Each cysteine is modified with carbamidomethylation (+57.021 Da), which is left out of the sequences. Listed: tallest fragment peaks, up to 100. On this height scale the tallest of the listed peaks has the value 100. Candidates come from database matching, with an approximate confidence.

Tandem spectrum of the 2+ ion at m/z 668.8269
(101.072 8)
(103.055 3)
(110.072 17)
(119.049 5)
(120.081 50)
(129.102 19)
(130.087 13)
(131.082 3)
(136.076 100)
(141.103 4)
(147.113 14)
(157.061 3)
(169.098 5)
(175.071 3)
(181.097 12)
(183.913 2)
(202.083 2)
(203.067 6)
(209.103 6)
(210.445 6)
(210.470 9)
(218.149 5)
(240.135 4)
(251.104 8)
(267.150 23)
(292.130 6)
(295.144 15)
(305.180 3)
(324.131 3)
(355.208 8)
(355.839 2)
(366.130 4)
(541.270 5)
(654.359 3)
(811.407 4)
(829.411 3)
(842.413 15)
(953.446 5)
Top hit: FFVNHCINSAK, probability 99%
Elemental formula: C60H89N17O16S | Mass error: -0.1 ppm | Bonds covered: 4 of 10 | Source protein: Membrane protein involved in colicin uptake (H16_A1430, Q0KBQ6) | Measured neutral mass: 1335.639 Da | Residues the ladder does not order: V3-N8
Assignments: 110.072 = H immonium, 120.081 = F immonium, 129.102 = y1-H2O+, 130.087 = y1-NH3+, 147.113 = y1+, 218.149 = y2+, 267.150 = a2+, 295.144 = b2+, 305.180 = y3+

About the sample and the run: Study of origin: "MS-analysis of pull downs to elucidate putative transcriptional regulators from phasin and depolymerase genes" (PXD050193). Source organism: Cupriavidus necator H16. The sample: strain: Re2058/pCB113 (derived from H16); material: promoter pull-down eluate from crude protein extract; medium: mineral salts medium with canola oil and urea; treatment: promoter DNA pull-down. Digestion was done with trypsin. Acquisition instrument: Q Exactive HF. Where isotope peaks gave a fragment's charge, it was converted to its singly charged m/z.